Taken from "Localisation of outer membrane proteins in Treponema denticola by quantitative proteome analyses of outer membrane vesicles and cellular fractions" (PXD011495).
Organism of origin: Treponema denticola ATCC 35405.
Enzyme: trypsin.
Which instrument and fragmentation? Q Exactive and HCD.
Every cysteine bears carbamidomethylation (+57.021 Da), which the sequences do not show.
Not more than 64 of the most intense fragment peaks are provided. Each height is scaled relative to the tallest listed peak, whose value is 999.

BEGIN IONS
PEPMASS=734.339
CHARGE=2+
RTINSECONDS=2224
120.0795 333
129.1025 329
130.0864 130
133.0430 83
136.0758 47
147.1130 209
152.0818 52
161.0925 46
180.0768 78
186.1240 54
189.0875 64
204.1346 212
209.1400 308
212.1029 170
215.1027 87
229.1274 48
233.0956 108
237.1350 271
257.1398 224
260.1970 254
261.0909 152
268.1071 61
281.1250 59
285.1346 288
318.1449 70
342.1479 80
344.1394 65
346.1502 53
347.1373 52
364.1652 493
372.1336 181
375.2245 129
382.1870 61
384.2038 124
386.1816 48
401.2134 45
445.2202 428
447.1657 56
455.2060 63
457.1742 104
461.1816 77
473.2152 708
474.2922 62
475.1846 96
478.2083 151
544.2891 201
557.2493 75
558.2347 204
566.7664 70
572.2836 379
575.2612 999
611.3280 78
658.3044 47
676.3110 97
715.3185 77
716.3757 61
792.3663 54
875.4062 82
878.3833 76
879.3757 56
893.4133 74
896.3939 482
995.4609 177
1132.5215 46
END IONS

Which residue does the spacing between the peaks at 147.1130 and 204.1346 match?
The two peaks differ by 57.0216; this matches glycine (G), residue mass 57.0215.

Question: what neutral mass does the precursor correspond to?
Neutral mass = 2 × (m/z − 1.00728) = 1466.663 Da.

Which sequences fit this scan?
  STFHVYGTPNCGK	confident, 99%

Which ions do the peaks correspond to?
[(120.0795, "imm F"), (129.1025, "y1-H2O"), (130.0864, "y1-NH3"), (133.0430, "imm C(cam)"), (136.0758, "imm Y"), (147.1130, "y1"), (161.0925, "a2"), (186.1240, "y2-H2O"), (189.0875, "b2"), (204.1346, "y2"), (209.1400, "int HV-CO"), (212.1029, "int PN"), (237.1350, "int HV"), (257.1398, "int FH-CO"), (285.1346, "int FH"), (318.1449, "b3-H2O"), (347.1373, "y3-NH3"), (364.1652, "y3"), (372.1336, "int PNC"), (384.2038, "int FHV"), (386.1816, "int TFH"), (445.2202, "a4"), (455.2060, "b4-H2O"), (461.1816, "y4-NH3"), (473.2152, "b4"), (478.2083, "y4"), (544.2891, "a5"), (558.2347, "y5-NH3"), (566.7664, "y10^2"), (572.2836, "b5"), (575.2612, "y5"), (658.3044, "y6-H2O"), (676.3110, "y6"), (715.3185, "y7-H2O"), (792.3663, "b7"), (875.4062, "b8-H2O"), (878.3833, "y8-H2O"), (879.3757, "y8-NH3"), (893.4133, "b8"), (896.3939, "y8"), (995.4609, "y9"), (1132.5215, "y10")]

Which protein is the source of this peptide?
TldD/PmbA family protein (TDE_2406, Q73JL2), residues 448 to 460.

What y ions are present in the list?
y1, y2, y3, y4, y5, y6, y8, y9 and y10.